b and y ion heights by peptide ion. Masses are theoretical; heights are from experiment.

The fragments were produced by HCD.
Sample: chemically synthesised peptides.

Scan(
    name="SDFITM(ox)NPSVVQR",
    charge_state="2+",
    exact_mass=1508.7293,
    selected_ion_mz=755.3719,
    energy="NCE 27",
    peakList=[(175.119, 130, "y1"), (203.066, 50, "b2"), (303.178, 210, "y2"), (350.135, 819, "b3"), (402.246, 360, "y3"), (463.219, 120, "b4"), (473.742, 30, "y8²⁺"), (501.314, 70, "y4"), (524.266, 160, "y9²⁺"), (564.266, 130, "b5"), (580.808, 80, "y10²⁺"), (588.346, 90, "y5"), (654.342, 90, "y11²⁺"), (685.399, 999, "y6"), (711.302, 60, "b6"), (799.442, 609, "y7"), (825.345, 100, "b7"), (922.398, 20, "b8"), (946.477, 400, "y8"), (1009.430, 20, "b9"), (1047.525, 959, "y9"), (1108.498, 20, "b10"), (1160.609, 120, "y10"), (1207.566, 10, "b11"), (1307.678, 10, "y11")]
)

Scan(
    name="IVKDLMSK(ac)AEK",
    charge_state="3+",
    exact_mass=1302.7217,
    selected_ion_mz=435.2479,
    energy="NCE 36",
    peakList=[(147.113, 340, "y1"), (213.160, 100, "b2"), (259.153, 60, "y4²⁺"), (276.155, 210, "y2"), (341.255, 10, "b3"), (347.193, 629, "y3"), (368.189, 10, "y6²⁺"), (456.282, 270, "b4"), (517.298, 310, "y4"), (546.292, 170, "y9²⁺"), (569.366, 120, "b5"), (604.330, 999, "y5"), (735.371, 310, "y6"), (848.455, 170, "y7"), (963.482, 470, "y8"), (1091.577, 30, "y9")]
)

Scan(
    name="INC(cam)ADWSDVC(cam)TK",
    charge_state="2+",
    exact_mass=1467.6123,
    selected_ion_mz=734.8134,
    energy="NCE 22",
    peakList=[(147.113, 111, "y1"), (228.134, 666, "b2"), (248.160, 166, "y2"), (388.165, 500, "b3"), (408.191, 500, "y3"), (459.202, 278, "b4"), (507.260, 222, "y4"), (574.229, 333, "b5"), (621.250, 833, "y10²⁺"), (622.286, 278, "y5"), (678.271, 721, "y11²⁺"), (709.319, 943, "y6"), (760.308, 222, "b6"), (895.398, 666, "y7"), (962.367, 111, "b8"), (1010.425, 999, "y8"), (1061.436, 111, "b9"), (1081.462, 777, "y9"), (1221.466, 55, "b10"), (1241.493, 888, "y10"), (1355.536, 111, "y11")]
)